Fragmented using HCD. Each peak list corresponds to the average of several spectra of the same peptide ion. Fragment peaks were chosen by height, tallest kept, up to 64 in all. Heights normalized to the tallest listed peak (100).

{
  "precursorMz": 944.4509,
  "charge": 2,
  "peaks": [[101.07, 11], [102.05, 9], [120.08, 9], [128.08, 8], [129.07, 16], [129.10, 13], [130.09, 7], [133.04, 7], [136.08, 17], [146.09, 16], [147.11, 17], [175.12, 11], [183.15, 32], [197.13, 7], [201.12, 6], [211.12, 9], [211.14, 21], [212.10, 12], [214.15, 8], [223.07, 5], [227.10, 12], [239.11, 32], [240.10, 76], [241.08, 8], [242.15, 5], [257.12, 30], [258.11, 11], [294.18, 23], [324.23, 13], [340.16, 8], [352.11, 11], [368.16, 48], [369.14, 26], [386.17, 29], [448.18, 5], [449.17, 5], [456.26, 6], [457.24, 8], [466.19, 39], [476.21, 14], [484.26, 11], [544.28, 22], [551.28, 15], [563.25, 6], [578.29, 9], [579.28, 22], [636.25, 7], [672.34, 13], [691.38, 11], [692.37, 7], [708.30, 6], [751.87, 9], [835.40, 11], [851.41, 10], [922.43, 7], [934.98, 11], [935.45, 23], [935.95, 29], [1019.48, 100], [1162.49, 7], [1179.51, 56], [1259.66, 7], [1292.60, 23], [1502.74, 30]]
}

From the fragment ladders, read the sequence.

The neutral mass calculated from the precursor m/z 944.4509 and charge 2+ is 1886.887 Da.

y series, C-terminal end first, starting from the mass of water plus a proton (19.018):
y1 147.11: +128.09 = K
y2 294.18: +147.07 = F
y3 457.24: +163.06 = Y
y4 544.28: +87.04 = S
y5 672.34: +128.06 = Q
y6 835.40: +163.06 = Y
y7 922.43: +87.03 = S
y8 1019.48: +97.05 = P
y ion 1179.51: +160.03 = perhaps C + G (order unknown)
y ion 1292.60: +113.09 = L/I
y ion 1502.74: +210.14 = perhaps L/I + P (order unknown)
What is left from the last y ion to MH+: 385.15 = an unread stretch

b ions: N-terminus first, starting mass one proton (1.007):
b2 257.12: +256.11 = tentatively Q + Q
b3 386.17: +129.05 = E

That gives <256.11>E<210.14>L<160.03>PSYQSYFK; these steps do not settle the rest. Read L as L or I.

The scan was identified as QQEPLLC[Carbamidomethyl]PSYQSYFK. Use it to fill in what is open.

256.11 = QQ (calculated 256.117)
210.14 = PL (calculated 210.137)
160.03 = C[Carbamidomethyl] (calculated 160.031)
Calculated mass 1886.887 Da; observed 1886.887 Da.

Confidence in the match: 99%
Identified fragments: a1 (101.07) | Imm-E (102.05) | Imm-F (120.08) | y1-H2O (129.10) | y1-NH3 (130.09) | Imm-C(cam) (133.04) | Imm-Y (136.08) | y1 (147.11) | internal-PL-CO (183.15) | internal-PL (211.14) | internal-EP (227.10) | b2-H2O (239.11) | b2-NH3 (240.10) | b2 (257.12) | internal-QE (258.11) | y2 (294.18) | internal-PLL (324.23) | b3-H2O (368.16) | b3-NH3 (369.14) | b3 (386.17) | y3 (457.24) | b4-NH3 (466.19) | internal-PSYQ (476.21) | internal-PLLC[Carbamidomethyl] (484.26) | y4 (544.28) | internal-PSYQS (563.25) | b5-H2O (578.29) | b5-NH3 (579.28) | y5 (672.34) | b6-H2O (691.38) | b6-H2O iso1 (692.37) | y12^2 (751.87) | y6 (835.40) | b7-H2O (851.41) | y7 (922.43) | prec-H2O^2 (935.45) | prec-H2O^2 iso1 (935.95) | y8 (1019.48) | y9-NH3 (1162.49) | y9 (1179.51) | y10 (1292.60) | y12 (1502.74)